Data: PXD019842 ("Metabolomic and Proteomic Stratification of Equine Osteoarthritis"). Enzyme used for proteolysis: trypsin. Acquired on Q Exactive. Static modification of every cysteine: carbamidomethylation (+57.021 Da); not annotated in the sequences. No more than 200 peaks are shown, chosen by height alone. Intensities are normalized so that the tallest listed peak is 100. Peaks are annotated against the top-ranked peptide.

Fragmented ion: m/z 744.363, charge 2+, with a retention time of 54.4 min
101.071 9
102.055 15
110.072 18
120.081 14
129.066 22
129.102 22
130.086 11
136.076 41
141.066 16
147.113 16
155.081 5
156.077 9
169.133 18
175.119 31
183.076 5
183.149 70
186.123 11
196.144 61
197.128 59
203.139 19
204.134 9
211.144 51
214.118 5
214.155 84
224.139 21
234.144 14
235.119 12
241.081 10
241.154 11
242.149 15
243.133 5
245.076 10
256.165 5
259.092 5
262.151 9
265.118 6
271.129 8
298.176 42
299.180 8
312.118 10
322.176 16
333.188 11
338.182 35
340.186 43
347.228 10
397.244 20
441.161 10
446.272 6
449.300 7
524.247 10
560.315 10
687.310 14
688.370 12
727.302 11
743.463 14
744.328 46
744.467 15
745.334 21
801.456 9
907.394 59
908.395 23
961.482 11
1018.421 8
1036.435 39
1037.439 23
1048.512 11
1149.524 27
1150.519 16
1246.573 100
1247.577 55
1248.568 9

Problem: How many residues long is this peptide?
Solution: Residues: 12.

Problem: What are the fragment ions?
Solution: y1 175.119 | y2 338.182 | y4 524.247 | y5 687.310 | y7 907.394 | y8 1036.435 | y9 1149.524 | y10 1246.573 | b2 242.149 | y6-NH3 727.302 | y8-H2O 1018.421 | b2-H2O 224.139 | b3-NH3 322.176 | a1 101.071 | a2 214.155 | int(LP-CO) 183.149 | int(LP) 211.144 | int(LE) 243.133 | int(PLE) 340.186 | immonium E 102.055 | immonium Y 136.076 | y7 isotope 908.395 | y8 isotope 1037.439 | y9 isotope 1150.519 | y10 isotope 1247.577

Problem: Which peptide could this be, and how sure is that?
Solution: QLPLEYGYGEYR
Match confidence: almost certain, 99%

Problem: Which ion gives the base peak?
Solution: At m/z 1246.573: y10, corresponding to the last 10 residues (PLEYGYGEYR), charge 1+.

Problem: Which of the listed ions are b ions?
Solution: b2.

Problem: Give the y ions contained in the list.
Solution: y1, y2, y4, y5, y7, y8, y9 and y10.

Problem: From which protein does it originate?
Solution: Complement component C8 beta chain (C8B, A0A3Q2LBD1), residues 323 to 334.